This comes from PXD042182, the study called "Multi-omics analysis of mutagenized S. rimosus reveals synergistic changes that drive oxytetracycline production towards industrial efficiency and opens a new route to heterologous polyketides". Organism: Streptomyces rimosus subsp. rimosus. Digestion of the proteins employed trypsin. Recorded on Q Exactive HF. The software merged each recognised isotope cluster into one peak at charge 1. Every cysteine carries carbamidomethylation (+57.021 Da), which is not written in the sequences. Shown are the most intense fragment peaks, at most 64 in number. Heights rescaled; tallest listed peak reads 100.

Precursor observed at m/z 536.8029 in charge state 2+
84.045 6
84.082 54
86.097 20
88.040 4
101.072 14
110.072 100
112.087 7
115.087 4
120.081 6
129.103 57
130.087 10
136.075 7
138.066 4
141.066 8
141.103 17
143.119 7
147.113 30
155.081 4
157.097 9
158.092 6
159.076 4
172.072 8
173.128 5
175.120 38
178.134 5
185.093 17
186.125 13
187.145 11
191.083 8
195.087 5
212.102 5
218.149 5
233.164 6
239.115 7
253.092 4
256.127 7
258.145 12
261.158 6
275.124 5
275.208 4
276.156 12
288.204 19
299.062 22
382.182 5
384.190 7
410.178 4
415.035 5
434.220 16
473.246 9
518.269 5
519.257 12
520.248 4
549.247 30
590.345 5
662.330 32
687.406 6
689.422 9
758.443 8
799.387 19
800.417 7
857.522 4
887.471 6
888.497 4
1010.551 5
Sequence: [Delta:H(2)C(2)]-TGAQVSDIKK
Assignment confidence: 30%
Alternative assignments: other, 70%
Labelled peaks: 129.103 -> y1-H2O+ | 84.082 -> imm(K-NH3) | 147.113 -> y1+ | 86.097 -> imm(L/I) | 185.093 -> b2+ | 101.072 -> imm(Q) | 130.087 -> y1-NH3+ | 689.422 -> y6+ | 157.097 -> a2+ | 256.127 -> b3+ | 384.190 -> b4+ | 84.045 -> imm(Q-NH3) | 590.345 -> y5+ | 275.208 -> y2+ | 88.040 -> imm(D)